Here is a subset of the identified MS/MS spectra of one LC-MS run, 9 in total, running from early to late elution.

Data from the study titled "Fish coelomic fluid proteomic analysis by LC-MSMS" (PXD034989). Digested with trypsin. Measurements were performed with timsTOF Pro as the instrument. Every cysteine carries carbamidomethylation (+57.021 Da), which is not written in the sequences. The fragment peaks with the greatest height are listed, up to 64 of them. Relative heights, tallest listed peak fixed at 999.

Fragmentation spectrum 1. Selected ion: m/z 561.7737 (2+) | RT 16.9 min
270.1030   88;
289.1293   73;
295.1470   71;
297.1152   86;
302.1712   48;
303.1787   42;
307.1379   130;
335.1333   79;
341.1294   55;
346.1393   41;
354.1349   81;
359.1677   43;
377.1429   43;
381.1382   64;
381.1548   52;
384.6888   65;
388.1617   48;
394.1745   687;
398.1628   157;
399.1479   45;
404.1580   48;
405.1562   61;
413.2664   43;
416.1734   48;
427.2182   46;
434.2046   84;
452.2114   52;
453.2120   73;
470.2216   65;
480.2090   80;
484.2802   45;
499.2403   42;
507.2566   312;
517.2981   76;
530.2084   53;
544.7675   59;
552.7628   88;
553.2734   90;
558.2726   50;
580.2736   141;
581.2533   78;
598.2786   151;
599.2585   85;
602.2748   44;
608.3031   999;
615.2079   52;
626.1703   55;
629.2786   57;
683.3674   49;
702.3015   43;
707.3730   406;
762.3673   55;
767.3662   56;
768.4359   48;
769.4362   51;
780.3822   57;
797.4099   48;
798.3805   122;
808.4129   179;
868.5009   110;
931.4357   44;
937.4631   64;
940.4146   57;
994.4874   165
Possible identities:
* QGETVTISCK (very strong, 99%)
Elemental formula: C45H79N13O18S
Precursor mass error: -5.2 ppm
Bond coverage: 8 of 9
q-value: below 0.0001
Ion assignments: 307.1379: y2, 394.1745: y3, 507.2566: y4, 608.3031: y5, 707.3730: y6, 808.4129: y7, 937.4631: y8, 994.4874: y9, 416.1734: b4, 289.1293: y2-H2O, 377.1429: y3-NH3, 297.1152: b3-H2O, 398.1628: b4-H2O, 399.1479: b4-NH3, 598.2786: b6-H2O, 599.2585: b6-NH3, 798.3805: b8-H2O, 552.7628: precursor-H2O^2, 302.1712: int(TVT)

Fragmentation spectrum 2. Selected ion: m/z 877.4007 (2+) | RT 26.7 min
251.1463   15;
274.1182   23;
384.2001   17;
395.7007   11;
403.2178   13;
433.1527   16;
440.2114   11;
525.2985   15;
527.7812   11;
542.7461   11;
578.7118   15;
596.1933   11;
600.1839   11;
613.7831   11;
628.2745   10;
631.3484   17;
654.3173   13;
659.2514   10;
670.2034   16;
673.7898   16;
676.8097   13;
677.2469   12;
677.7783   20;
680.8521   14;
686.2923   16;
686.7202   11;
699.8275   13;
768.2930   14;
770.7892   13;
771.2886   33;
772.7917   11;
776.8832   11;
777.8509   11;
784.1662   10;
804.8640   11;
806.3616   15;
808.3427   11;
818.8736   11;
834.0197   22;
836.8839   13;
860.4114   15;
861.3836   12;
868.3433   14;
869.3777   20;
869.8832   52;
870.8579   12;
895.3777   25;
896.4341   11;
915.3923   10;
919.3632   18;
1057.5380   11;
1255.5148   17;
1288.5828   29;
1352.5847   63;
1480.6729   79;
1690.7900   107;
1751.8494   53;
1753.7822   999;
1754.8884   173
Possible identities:
* CLKPCTVTVEEM[+15.9949]DR (strong, 90%)
Elemental formula: C70H120N20O26S3
Precursor mass error: +1.4 ppm
Bond coverage: 4 of 13
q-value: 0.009
Ion assignments: 895.3777: y7, 1255.5148: y10, 628.2745: y10^2, 1352.5847: y11, 1480.6729: y12, 274.1182: b2, 677.2469: y5-H2O, 1288.5828: y11-CH4SO, 384.2001: b3-H2O, 1753.7822: precursor

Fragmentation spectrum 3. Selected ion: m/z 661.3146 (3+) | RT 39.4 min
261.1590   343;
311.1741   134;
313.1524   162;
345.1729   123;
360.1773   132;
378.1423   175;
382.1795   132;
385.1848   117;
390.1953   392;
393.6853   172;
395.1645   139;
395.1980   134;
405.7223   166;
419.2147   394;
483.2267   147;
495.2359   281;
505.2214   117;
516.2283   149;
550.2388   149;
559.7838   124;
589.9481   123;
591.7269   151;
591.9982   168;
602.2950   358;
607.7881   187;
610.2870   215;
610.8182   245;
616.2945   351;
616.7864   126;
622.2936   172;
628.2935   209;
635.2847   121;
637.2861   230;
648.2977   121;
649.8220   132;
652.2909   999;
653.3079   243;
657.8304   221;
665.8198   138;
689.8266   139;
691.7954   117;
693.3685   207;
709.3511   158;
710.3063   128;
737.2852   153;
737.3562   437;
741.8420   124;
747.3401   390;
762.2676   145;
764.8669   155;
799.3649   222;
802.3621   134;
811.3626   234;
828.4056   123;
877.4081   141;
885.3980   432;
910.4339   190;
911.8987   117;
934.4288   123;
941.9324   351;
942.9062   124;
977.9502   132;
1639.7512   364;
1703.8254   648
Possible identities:
* VDKEQHVM[+15.9949]FTVFDENK (very strong, 99%)
Elemental formula: C87H132N22O29S
Precursor mass error: -1.6 ppm
Bond coverage: 9 of 15
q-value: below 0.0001
Ion assignments: 261.1590: y2, 390.1953: y3, 505.2214: y4, 652.2909: y5, 1639.7512: y13, 589.9481: y14^3, 941.9324: y15^2, 628.2935: y15^3, 737.3562: b6, 616.2945: b10^2, 665.8198: b11^2, 747.3401: y12-NH3^2, 811.3626: y13-H2O^2, 1703.8254: y14-CH4SO, 360.1773: b6-H2O^2, 483.2267: b8-H2O^2, 607.7881: b10-NH3^2, 395.1645: int(EQH)

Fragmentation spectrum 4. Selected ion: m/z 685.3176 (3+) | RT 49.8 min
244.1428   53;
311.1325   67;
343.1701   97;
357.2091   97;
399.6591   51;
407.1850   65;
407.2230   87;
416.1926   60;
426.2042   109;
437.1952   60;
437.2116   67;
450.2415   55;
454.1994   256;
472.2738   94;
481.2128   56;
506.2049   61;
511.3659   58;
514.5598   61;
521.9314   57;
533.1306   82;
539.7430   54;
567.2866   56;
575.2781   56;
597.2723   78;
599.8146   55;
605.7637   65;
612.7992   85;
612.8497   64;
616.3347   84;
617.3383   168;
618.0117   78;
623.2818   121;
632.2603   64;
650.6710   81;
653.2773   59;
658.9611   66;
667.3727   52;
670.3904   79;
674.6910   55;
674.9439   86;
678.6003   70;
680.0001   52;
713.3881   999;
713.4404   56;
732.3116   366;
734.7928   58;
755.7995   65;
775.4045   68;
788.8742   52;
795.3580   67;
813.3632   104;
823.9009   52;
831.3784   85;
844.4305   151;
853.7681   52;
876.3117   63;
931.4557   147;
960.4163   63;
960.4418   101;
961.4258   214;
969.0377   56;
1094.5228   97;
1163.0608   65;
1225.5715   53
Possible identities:
* SVFHCTVEYSMPNNQIK (strong, 90%)
Elemental formula: C89H136N24O28S2
Precursor mass error: -4.3 ppm
Bond coverage: 8 of 16
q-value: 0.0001
Ion assignments: 616.3347: y5, 713.3881: y6, 844.4305: y7, 931.4557: y8, 1094.5228: y9, 623.2818: y15^3, 732.3116: b6, 831.3784: b7, 416.1926: b7^2, 960.4163: b8, 605.7637: b10^2, 813.3632: b7-H2O, 407.1850: b7-H2O^2, 454.1994: int(PNNQ), 567.2866: int(PNNQI)

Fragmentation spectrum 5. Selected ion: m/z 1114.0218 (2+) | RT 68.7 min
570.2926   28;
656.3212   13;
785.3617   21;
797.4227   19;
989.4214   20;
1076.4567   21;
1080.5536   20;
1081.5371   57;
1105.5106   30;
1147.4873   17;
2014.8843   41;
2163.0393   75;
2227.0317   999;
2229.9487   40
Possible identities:
* IVGGEEAEM[+15.9949]GSAPWQVM[+15.9949]LYK (strong, 90%)
Elemental formula: C98H151N23O32S2
Precursor mass error: -2.1 ppm
Bond coverage: 8 of 19
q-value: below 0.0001
Ion assignments: 570.2926: y4, 797.4227: y6, 1080.5536: y8, 2014.8843: y18, 656.3212: b7, 785.3617: b8, 989.4214: b10, 1076.4567: b11, 1147.4873: b12, 1105.5106: precursor-NH3^2, 2227.0317: precursor

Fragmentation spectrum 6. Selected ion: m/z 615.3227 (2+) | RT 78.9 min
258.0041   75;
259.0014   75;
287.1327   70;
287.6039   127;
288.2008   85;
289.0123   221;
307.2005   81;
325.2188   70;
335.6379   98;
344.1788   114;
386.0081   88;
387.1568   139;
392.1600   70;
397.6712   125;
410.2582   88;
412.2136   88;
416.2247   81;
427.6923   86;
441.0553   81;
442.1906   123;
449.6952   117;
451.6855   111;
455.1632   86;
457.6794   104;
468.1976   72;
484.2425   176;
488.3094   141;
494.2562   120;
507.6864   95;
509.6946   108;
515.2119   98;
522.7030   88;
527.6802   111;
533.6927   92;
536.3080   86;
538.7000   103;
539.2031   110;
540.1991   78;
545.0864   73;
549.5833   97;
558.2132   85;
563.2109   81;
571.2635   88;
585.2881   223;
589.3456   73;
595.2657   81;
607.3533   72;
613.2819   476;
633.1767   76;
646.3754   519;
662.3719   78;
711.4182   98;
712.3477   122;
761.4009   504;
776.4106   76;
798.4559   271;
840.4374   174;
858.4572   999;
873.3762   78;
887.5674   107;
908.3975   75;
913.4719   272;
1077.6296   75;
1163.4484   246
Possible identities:
* [-17.0265]-QIFPDGTLEVK (very strong, 99%)
Elemental formula: C57H88N12O18
Precursor mass error: -2.5 ppm
Bond coverage: 5 of 10
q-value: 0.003
Ion assignments: 488.3094: y4, 589.3456: y5, 646.3754: y6, 761.4009: y7, 858.4572: y8, 840.4374: y8-H2O, 494.2562: y9-H2O^2, 344.1788: int(TLE), 484.2425: int(PDGTL), 613.2819: int(PDGTLE)

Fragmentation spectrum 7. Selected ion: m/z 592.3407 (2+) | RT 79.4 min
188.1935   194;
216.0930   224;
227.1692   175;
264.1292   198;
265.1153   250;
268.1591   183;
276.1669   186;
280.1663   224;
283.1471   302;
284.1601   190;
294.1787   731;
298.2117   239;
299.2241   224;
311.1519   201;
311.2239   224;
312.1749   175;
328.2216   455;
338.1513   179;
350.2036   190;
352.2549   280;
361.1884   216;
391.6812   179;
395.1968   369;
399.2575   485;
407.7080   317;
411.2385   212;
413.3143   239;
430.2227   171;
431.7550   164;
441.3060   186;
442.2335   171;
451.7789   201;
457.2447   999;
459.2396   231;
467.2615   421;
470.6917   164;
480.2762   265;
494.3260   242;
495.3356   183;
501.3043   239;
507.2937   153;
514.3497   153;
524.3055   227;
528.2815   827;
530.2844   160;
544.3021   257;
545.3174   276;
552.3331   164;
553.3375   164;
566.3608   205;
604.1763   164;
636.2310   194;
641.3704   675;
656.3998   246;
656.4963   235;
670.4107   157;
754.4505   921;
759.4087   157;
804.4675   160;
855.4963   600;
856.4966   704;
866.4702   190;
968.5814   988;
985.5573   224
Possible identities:
* SQLTILAYFK (very strong, 99%)
Elemental formula: C57H90N12O15
Precursor mass error: +1.7 ppm
Bond coverage: 7 of 9
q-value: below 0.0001
Ion assignments: 294.1787: y2, 457.2447: y3, 528.2815: y4, 641.3704: y5, 754.4505: y6, 855.4963: y7, 968.5814: y8, 656.3998: b6, 298.2117: int(ILA), 328.2216: int(LTI), 399.2575: int(TILA), 441.3060: int(LTIL)

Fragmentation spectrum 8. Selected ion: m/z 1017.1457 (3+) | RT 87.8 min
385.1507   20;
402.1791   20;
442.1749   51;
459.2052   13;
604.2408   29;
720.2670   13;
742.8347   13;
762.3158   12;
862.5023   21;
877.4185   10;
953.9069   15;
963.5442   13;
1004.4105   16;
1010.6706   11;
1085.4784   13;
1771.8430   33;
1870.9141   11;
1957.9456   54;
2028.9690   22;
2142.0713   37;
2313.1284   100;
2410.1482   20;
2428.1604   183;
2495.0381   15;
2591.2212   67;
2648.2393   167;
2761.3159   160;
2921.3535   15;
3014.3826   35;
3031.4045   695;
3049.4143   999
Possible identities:
* QCLGYDGNLASVHSYEEYTFIQDLVK (very strong, 99%)
Elemental formula: C136H201N33O45S
Precursor mass error: -0.7 ppm
Bond coverage: 13 of 25
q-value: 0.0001
Ion assignments: 862.5023: y7, 963.5442: y8, 1771.8430: y14, 1870.9141: y15, 1957.9456: y16, 2028.9690: y17, 2142.0713: y18, 2313.1284: y20, 2428.1604: y21, 2591.2212: y22, 2648.2393: y23, 2761.3159: y24, 2921.3535: y25, 402.1791: b3, 459.2052: b4, 877.4185: y14-H2O^2, 2410.1482: y21-H2O, 385.1507: b3-NH3, 442.1749: b4-NH3, 720.2670: b6-NH3, 1004.4105: b9-NH3, 742.8347: b14-H2O^2, 3049.4143: precursor

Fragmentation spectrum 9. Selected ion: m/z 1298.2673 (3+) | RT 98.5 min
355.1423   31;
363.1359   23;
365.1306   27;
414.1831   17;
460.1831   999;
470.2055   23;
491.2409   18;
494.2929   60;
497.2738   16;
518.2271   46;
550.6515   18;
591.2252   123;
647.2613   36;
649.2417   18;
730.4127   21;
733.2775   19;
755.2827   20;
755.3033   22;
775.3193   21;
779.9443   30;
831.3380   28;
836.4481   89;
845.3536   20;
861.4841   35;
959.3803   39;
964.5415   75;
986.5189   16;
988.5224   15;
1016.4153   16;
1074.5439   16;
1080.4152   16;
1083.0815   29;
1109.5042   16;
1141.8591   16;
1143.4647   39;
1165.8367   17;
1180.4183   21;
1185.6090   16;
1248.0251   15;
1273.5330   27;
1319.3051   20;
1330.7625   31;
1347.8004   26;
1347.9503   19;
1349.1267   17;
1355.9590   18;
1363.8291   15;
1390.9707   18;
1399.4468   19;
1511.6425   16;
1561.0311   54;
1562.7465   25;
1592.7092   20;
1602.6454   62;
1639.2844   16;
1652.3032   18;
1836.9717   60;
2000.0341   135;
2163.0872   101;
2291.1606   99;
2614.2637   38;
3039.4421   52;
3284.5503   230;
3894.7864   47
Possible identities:
* [-17.0265]-QVLAVNDLKPAVVEVYDYYQPSDAFETTYMPPCS (strong, 90%)
Elemental formula: C177H258N38O57S2
Precursor mass error: -2.5 ppm
Bond coverage: 14 of 33
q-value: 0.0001
Ion assignments: 363.1359: y3, 460.1831: y4, 591.2252: y5, 1602.6454: y14, 494.2929: b5, 836.4481: b8, 964.5415: b9, 1330.7625: b13, 730.4127: b14^2, 779.9443: b15^2, 861.4841: b16^2, 1836.9717: b17, 2000.0341: b18, 2163.0872: b19, 2291.1606: b20, 1185.6090: b21-H2O^2, 3284.5503: b29-H2O, 355.1423: int(PPC), 518.2271: int(PSDAF), 647.2613: int(PSDAFE)